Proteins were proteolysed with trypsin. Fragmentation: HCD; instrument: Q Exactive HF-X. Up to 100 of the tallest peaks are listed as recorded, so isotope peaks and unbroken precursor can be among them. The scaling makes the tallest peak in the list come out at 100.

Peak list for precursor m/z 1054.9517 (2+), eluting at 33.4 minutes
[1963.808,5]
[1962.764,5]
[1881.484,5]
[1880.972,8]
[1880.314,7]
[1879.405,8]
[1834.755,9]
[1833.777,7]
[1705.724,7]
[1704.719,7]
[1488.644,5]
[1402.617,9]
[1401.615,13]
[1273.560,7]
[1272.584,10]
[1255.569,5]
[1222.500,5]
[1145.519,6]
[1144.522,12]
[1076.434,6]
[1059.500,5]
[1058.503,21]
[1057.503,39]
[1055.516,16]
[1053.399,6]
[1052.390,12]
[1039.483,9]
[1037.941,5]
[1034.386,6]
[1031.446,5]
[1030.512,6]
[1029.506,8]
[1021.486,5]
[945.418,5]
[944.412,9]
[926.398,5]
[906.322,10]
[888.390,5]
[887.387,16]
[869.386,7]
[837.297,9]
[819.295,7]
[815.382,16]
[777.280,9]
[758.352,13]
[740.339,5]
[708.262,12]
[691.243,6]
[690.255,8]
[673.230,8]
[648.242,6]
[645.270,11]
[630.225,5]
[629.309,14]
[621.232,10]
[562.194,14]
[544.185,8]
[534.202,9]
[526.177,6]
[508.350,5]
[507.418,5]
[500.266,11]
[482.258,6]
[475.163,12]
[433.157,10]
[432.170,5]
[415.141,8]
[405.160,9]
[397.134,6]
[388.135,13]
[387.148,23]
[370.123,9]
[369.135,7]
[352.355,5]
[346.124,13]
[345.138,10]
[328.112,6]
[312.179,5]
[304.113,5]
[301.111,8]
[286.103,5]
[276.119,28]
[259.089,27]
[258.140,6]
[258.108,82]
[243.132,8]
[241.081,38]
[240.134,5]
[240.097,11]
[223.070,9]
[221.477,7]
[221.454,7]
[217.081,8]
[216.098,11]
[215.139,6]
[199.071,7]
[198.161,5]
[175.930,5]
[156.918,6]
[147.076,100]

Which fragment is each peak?
- 147.076: y_1
- 276.119: y_2
- 405.160: y_3
- 534.202: y_4
- 621.232: y_5
- 708.262: y_6
- 837.297: y_7
- 1052.390: y_9
- 1222.500: y_11
- 243.132: b_2
- 500.266: b_4
- 629.309: b_5
- 758.352: b_6
- 887.387: b_7
- 944.412: b_8
- 1057.503: b_9
- 1144.522: b_10
- 1272.584: b_11
- 1401.615: b_12
- 1488.644: b_13
- 1704.719: b_15
- 1833.777: b_16
- 258.108: y_2-18
- 259.089: y_2-17
- 387.148: y_3-18
- 388.135: y_3-17
- 690.255: y_6-18
- 691.243: y_6-17
- 819.295: y_7-18
- 1034.386: y_9-18
- 482.258: b_4-18
- 740.339: b_6-18
- 869.386: b_7-18
- 926.398: b_8-18
- 1039.483: b_9-18
- 1255.569: b_11-17
- 215.139: a_2
- 1029.506: a_9
- 199.071: int. ES-18
- 216.098: int. SQ
- 217.081: int. ES
- 286.103: int. ESS-18
- 304.113: int. ESS
- 328.112: int. SEE-18
- 345.138: int. SQE
- 346.124: int. SEE
- 432.170: int. SQES
- 475.163: int. SEEE
- 888.390: b_7 M+1
- 945.418: b_8 M+1
- 1030.512: a_9 M+1
- 1053.399: y_9 M+1
- 1058.503: b_9 M+1
- 1059.500: b_9 M+2
- 1145.519: b_10 M+1
- 1402.617: b_12 M+1
- 1705.724: b_15 M+1

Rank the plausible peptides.
* LEKEEEEGISQESSEEEQ 0.99

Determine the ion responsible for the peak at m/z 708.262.
Ion y_6 is the peak at m/z 708.262: the last 6 residues (SSEEEQ), charge 1+.